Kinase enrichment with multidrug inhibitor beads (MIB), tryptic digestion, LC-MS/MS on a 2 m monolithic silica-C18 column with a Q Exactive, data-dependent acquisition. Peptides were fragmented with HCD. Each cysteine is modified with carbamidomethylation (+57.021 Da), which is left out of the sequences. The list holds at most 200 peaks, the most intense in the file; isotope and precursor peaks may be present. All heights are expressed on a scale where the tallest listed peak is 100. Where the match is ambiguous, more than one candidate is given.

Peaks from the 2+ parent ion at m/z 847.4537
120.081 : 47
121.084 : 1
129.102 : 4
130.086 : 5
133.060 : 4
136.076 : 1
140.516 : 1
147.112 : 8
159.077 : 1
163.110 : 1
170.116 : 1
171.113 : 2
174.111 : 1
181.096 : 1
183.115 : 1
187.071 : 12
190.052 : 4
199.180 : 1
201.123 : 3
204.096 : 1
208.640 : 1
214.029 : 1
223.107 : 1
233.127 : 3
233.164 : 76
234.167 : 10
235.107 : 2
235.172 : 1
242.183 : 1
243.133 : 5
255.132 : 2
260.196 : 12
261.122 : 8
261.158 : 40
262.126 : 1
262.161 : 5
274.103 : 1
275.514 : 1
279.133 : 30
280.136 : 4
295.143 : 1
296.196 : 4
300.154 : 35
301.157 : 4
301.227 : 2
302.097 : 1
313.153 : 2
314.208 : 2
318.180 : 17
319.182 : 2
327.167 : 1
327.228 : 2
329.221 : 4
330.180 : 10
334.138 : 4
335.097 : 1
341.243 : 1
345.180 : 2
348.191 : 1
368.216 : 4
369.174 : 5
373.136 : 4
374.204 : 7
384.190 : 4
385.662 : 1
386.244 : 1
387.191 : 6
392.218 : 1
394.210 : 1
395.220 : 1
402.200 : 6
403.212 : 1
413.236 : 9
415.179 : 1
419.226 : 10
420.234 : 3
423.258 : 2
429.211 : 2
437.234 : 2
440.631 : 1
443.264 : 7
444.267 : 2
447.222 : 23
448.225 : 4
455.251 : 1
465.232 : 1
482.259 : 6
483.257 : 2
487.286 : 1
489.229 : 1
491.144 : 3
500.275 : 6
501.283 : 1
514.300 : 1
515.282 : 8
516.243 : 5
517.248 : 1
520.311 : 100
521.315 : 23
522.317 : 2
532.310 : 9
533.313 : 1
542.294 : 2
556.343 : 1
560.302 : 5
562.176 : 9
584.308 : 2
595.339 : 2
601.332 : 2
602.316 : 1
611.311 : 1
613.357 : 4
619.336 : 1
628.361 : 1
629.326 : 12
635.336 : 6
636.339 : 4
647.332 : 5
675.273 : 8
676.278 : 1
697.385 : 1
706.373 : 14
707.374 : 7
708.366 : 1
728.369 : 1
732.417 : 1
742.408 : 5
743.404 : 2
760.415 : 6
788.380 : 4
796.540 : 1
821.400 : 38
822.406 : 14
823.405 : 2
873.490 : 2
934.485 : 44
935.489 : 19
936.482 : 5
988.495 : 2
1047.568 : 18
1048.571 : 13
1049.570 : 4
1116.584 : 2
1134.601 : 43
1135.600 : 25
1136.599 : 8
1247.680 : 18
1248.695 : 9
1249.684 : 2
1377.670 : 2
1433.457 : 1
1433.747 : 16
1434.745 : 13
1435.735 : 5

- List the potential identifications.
  FLGELSLIDADPYLK
Chance of being right: 99%

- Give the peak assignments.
  120.081 = F immonium, 121.084 = F immonium 13C, 129.102 = y1-H2O, 130.086 = y1-NH3, 136.076 = Y immonium, 147.112 = y1, 159.077 = int(GE-CO), 171.113 = int(LG), 187.071 = int(GE), 201.123 = int(LS), 233.127 = int(PY-CO), 233.164 = a2, 234.167 = a2 13C, 235.172 = a2 13C2, 242.183 = y2-H2O, 243.133 = int(EL), 260.196 = y2, 261.122 = int(PY), 261.158 = b2, 262.126 = int(PY) 13C, 262.161 = b2 13C, 296.196 = int(LSL-H2O), 300.154 = int(LGE), 301.157 = int(LGE) 13C, 302.097 = int(DAD), 314.208 = int(LSL), 318.180 = b3, 319.182 = b3 13C, 374.204 = int(PYL), 402.200 = y7-H2O++, 413.236 = int(LGEL), 415.179 = int(IDAD), 419.226 = a4, 423.258 = y3, 429.211 = b4-H2O, 447.222 = b4, 448.225 = b4 13C, 489.229 = int(DPYL), 515.282 = y9-H2O++, 520.311 = y4, 521.315 = y4 13C, 522.317 = y4 13C2, 532.310 = a5, 533.313 = a5 13C, 542.294 = b5-H2O, 560.302 = b5, 629.326 = b6-H2O, 635.336 = y5, 636.339 = y5 13C, 647.332 = b6, 706.373 = y6, 707.374 = y6 13C, 708.366 = y13-H2O++, 742.408 = b7-H2O, 760.415 = b7, 821.400 = y7, 822.406 = y7 13C, 823.405 = y7 13C2, 934.485 = y8, 935.489 = y8 13C, 1047.568 = y9, 1048.571 = y9 13C, 1049.570 = y9 13C2, 1116.584 = y10-H2O, 1134.601 = y10, 1135.600 = y10 13C, 1136.599 = y10 13C2, 1247.680 = y11, 1433.747 = y13, 1434.745 = y13 13C